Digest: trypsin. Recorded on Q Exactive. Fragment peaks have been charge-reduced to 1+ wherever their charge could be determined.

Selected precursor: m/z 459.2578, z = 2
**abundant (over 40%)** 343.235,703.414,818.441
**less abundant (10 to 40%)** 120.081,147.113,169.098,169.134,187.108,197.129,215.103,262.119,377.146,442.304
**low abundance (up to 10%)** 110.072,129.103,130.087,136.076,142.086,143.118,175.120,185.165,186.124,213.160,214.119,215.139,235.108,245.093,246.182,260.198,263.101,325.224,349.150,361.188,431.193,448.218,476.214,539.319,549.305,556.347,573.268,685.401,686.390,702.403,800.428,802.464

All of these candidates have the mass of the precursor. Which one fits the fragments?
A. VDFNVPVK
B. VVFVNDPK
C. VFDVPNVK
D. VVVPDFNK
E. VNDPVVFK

The peptide is VDFNVPVK (A). For the b and y ions, the match counts are 9 for A, 2 for B, 4 for C, 2 for D and 3 for E.

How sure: 99%
Fragment annotation: y3 at 343.235 | y7 at 818.441 | y6 at 703.414 | imm(F) at 120.081 | a2 at 187.108 | y1 at 147.113 | b2 at 215.103 | internal DFN at 377.146 | internal FN at 262.119 | internal VP at 197.129 | y4 at 442.304 | internal VP-CO at 169.134 | y5 at 556.347 | y1-NH3 at 130.087 | y1-H2O at 129.103 | internal DF-CO at 235.108 | b4 at 476.214 | y2 at 246.182 | internal DF at 263.101 | y3-H2O at 325.224 | a4 at 448.218 | y7-H2O at 800.428 | internal FNV at 361.188 | internal NV-CO at 186.124 | y5-NH3 at 539.319 | internal NV at 214.119 | y6-NH3 at 686.390